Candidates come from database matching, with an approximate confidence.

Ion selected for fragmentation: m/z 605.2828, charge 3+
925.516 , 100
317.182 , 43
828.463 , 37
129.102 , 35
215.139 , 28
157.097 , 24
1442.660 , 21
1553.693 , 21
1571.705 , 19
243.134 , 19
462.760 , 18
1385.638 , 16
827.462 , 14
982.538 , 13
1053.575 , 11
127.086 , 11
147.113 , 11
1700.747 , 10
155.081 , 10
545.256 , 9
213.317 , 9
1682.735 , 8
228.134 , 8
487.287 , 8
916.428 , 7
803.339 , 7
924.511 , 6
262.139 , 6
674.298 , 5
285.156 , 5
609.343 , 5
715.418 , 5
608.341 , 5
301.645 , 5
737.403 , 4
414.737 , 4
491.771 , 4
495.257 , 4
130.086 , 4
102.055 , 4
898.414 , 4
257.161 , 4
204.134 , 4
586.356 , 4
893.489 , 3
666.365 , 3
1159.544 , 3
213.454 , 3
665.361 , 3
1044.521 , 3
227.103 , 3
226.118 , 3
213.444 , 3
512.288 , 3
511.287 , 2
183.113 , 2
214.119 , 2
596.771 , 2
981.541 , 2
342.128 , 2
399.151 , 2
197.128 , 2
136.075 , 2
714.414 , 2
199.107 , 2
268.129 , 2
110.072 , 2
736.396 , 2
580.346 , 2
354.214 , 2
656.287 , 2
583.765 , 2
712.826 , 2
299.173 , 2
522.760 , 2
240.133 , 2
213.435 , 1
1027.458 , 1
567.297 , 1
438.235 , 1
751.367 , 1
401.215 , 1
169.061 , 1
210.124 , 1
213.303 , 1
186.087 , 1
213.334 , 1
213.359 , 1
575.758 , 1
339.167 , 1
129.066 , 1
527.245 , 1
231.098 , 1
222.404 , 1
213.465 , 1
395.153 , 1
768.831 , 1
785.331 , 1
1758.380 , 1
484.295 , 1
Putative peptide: LEEGPDEKLEEGPDEK [0.98]
Mods: none | Molecular formula: C76H120N18O33 | Theoretical neutral mass: 1812.8265 Da | Error: +0.0 ppm | Explained intensity: 35% | Backbone bonds with an ion: 10 of 15 | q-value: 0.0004 | From protein: MGC86518 protein (serpinf2.S, Q66IN0) | Precursor neutral mass: 1812.827 Da | Stretches of unproven order: P5-E7, G12-E15
Fragment assignments: 147.113 is y(1), 545.256 is y(5), 674.298 is y(6), 803.339 is y(7), 916.428 is y(8), 1044.521 is y(9), 522.760 is y(9)^2, 1385.638 is y(12), 1442.660 is y(13), 1571.705 is y(14), 1700.747 is y(15), 243.134 is b(2), 898.414 is b(8), 129.102 is y(1)-H2O, 130.086 is y(1)-NH3, 527.245 is y(5)-H2O, 656.287 is y(6)-H2O, 785.331 is y(7)-H2O, 712.826 is y(13)-H2O^2, 1553.693 is y(14)-H2O, 1682.735 is y(15)-H2O, 215.139 is a(2), 342.128 is internal PDE, 399.151 is internal EGPD, 102.055 is E immonium

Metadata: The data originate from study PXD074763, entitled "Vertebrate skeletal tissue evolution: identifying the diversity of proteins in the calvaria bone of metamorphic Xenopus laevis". The sample analysed here came from Xenopus laevis. Stage NF60 calvaria cleaned with collagenase/trypsin and dried, chondroitinase-treated, then extracted sequentially with 4 M guanidine (E1) and 0.5 M EDTA (E2). SP3 cleanup and trypsin digestion, reversed-phase nanoLC on UltiMate 3000 with Q Exactive HF-X, HCD. Sample details: material: calvaria bone (frontoparietal); time: stage NF60 (metamorphic tadpole). The protease used was trypsin. Run on Q Exactive HF-X. Note that fragments of known charge are reported as if singly charged.